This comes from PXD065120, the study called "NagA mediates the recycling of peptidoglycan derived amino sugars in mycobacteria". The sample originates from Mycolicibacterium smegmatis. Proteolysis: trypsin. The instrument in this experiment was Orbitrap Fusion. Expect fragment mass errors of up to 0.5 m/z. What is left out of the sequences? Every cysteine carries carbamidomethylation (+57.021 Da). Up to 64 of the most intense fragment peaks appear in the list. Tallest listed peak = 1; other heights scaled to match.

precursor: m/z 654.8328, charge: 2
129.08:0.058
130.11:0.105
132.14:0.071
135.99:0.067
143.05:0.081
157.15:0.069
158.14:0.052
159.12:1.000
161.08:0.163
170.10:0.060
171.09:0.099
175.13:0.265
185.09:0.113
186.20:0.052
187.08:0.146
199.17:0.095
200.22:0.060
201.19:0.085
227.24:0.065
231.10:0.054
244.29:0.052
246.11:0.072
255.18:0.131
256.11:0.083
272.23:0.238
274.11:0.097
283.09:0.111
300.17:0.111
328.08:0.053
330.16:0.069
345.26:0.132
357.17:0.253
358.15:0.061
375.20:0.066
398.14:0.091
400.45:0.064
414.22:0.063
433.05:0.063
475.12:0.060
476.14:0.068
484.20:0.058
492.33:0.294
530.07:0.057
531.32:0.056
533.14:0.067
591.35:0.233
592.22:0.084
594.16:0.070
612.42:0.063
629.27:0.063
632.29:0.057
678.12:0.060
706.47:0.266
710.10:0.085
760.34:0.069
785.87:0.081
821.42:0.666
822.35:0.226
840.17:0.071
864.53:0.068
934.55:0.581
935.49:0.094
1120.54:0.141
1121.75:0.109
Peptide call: TSWLDDVFAVR 0.99
Modifications: none; Molecular formula: C60H89N15O18; Monoisotopic mass: 1307.6510 Da; Share of listed intensity explained: 57%; Backbone bonds with an ion: 9 of 10; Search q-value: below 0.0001; Protein: Photosystem I assembly BtpA (MSMEI_3035, I7GAI3); Residues: 2-12; Precursor neutral mass: 1307.651 Da; Residues the ladder does not order: T1-S2
Peak annotations: 159.12 (imm. W), 821.42 (y7), 934.55 (y8), 492.33 (y4), 706.47 (y6), 175.13 (y1), 357.17 (b3-18), 591.35 (y5), 822.35 (y7 iso1), 161.08 (a2), 1120.54 (y9), 345.26 (y3), 171.09 (b2-18), 274.11 (y2), 935.49 (y8 iso1), 592.22 (y5 iso1), 157.15 (y1-18), 375.20 (b3)